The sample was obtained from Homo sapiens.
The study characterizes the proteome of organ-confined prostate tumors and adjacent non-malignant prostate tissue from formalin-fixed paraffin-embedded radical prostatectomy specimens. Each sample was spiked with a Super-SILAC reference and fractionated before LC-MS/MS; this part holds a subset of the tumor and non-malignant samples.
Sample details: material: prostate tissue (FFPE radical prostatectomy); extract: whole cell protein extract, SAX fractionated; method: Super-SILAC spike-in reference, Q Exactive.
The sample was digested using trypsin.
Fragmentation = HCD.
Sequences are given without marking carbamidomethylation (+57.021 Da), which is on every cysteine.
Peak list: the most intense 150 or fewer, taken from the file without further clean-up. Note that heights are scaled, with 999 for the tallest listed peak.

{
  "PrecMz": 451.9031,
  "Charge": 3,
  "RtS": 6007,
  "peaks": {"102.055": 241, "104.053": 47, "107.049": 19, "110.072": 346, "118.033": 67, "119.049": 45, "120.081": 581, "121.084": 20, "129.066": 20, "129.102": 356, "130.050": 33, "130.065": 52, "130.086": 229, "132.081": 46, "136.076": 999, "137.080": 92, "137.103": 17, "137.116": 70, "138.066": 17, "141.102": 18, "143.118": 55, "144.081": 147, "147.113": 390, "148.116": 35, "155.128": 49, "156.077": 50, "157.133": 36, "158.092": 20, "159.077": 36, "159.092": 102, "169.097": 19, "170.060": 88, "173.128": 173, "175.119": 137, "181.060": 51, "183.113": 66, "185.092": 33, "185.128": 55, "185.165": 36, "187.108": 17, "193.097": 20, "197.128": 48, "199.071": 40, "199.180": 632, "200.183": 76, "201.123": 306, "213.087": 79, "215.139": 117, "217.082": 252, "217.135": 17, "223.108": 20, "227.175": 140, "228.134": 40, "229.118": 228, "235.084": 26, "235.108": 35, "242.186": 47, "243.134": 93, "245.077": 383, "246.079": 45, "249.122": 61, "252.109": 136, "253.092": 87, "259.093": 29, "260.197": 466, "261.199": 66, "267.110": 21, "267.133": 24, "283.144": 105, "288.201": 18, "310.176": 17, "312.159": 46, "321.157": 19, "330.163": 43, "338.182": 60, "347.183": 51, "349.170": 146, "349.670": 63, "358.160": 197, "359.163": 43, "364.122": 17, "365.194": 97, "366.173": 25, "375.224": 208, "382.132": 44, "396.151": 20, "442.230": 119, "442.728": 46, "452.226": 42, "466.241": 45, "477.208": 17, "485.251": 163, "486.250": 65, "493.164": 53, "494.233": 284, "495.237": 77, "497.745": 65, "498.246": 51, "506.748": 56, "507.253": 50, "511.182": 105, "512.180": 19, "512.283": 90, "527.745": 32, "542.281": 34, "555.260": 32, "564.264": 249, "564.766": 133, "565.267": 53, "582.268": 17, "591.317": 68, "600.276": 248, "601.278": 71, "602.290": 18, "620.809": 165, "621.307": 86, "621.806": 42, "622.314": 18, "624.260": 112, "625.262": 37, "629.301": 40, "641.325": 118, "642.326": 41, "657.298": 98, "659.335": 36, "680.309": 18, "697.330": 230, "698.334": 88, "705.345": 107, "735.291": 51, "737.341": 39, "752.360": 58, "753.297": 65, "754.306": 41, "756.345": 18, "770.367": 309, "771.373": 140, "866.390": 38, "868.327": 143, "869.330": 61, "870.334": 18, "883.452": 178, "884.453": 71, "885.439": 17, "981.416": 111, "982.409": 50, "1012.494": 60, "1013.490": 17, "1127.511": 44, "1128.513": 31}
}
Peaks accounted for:
147.11  y1
260.20  y2
375.22  y3
512.28  y4
641.33  y5
770.37  y6
883.45  y7
442.23  y7++
1012.49  y8
506.75  y8++
1127.51  y9
564.26  y9++
620.81  y10++
227.18  b2
129.10  y1-H2O
130.09  y1-NH3
242.19  y2-H2O
312.16  y5-H2O++
752.36  y6-H2O
497.75  y8-H2O++
555.26  y9-H2O++
199.18  a2
358.16  int LDE
364.12  int EHN[Deamidated]-H2O
382.13  int EHN[Deamidated]
396.15  int EEH
511.18  int EEHN[Deamidated]
102.06  imm. E
110.07  imm. H
148.12  y1 13C
200.18  a2 13C
261.20  y2 13C
359.16  int LDE 13C
442.73  y7++ 13C
498.25  y8-H2O++ 13C
507.25  y8++ 13C
512.18  int EEHN[Deamidated] 13C
564.77  y9++ 13C
565.27  y9++ 13C2
621.31  y10++ 13C
621.81  y10++ 13C2
642.33  y5 13C
771.37  y6 13C
884.45  y7 13C
1013.49  y8 13C
1128.51  y9 13C
Top hit: ILDEIEEHN[Deamidated]IK, probability 0.99
Monoisotopic mass: 1352.6824 Da | Error: +3.8 ppm | Intensity explained: 41% | Bonds covered: 10 of 10 | From protein: Septin-2 (SEPTIN2, Q15019) | Protein's organism: Homo sapiens | Neutral mass: 1352.687 Da | Stretches of unproven order: none